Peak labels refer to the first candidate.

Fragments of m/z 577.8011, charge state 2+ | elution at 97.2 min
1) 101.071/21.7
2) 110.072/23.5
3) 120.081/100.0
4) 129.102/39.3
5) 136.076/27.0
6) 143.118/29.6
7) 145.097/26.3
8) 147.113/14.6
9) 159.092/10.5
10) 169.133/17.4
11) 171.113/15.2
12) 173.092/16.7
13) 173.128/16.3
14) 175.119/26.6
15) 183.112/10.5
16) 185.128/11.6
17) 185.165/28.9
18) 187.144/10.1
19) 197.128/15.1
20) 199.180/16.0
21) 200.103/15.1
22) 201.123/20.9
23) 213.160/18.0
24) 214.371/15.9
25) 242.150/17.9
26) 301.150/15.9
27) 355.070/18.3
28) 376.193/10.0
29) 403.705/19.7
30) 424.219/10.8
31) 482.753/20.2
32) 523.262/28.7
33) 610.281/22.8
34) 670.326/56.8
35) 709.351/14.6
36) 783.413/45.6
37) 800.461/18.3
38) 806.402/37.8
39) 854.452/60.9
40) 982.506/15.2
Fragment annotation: {"175.119": "y1", "376.193": "y3", "523.262": "y4", "670.326": "y5", "783.413": "y6", "854.452": "y7", "982.506": "y8", "173.092": "b2", "301.150": "b3", "482.753": "y8-18^2", "145.097": "a2", "185.128": "int AL", "200.103": "int AQ", "101.071": "imm. Q", "120.081": "imm. F"}
Assignment: TAQALFFNSR (0.99)
Calculated monoisotopic mass: 1153.5880 Da; Precursor error: -0.3 ppm; Share of listed intensity explained: 49%; Bond coverage: 7 of 9; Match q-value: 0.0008; Measured neutral mass: 1153.588 Da; Residues whose order the peaks leave open: T1-A2, N8-S9

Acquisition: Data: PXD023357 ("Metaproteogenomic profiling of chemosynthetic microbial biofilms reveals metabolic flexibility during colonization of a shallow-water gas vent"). Conditions of this sample: organism: microbial mat metagenome (Epsilon- and Gammaproteobacteria); material: filamentous microbial biofilm; setting: shallow-water marine gas vent, about 3 m depth; extract: total protein, Laemmli buffer and urea, in-gel trypsin digest; method: label-free nanoLC-MS/MS, C18, Q Exactive HF, data-dependent acquisition. Digested with trypsin.